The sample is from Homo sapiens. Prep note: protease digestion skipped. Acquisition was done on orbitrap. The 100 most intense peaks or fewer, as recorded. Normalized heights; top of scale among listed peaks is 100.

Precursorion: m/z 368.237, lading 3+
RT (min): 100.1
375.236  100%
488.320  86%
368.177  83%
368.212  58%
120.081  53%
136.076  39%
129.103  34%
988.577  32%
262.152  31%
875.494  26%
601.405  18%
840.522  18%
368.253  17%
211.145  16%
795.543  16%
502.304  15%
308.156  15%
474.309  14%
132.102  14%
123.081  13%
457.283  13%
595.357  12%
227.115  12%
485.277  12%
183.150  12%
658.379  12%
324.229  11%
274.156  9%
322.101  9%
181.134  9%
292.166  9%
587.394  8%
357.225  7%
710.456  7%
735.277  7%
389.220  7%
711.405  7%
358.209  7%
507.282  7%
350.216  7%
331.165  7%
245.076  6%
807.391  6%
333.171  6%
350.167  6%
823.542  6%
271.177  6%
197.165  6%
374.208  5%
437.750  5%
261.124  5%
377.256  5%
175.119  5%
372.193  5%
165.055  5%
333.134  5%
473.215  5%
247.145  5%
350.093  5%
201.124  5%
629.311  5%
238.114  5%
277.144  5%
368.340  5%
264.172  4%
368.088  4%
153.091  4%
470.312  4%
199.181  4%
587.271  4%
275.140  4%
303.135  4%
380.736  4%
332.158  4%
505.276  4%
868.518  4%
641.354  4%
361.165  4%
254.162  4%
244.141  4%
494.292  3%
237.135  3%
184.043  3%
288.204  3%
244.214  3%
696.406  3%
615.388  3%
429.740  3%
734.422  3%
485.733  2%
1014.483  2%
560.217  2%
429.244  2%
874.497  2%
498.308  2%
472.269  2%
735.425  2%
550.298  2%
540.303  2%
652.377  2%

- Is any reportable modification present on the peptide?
  No reportable modification.

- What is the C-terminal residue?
  Leucine or isoleucine [L/I].

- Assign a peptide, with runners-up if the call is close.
  KYPLLISRI
Certainty: high, 99%
Also possible: none found

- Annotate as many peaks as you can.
  y1 132.102
y2 288.204
y3 375.236
y4 488.320
y5 601.405
b2 292.166
b3 389.220
b4 502.304
b5 615.388
y2-17 271.177
y3-18 357.225
y3-17 358.209
y4-18 470.312
b2-18 274.156
b2-17 275.140
b3-17 372.193
b4-17 485.277
b6-18 710.456
a2 264.172
a4 474.309
a5 587.394
int(PLL) 324.229
int(YPL) 374.208
Imm-Y 136.076

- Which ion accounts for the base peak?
  The annotation at m/z 375.236 is y3, which stands for the last 3 residues (SRI), charge 1+.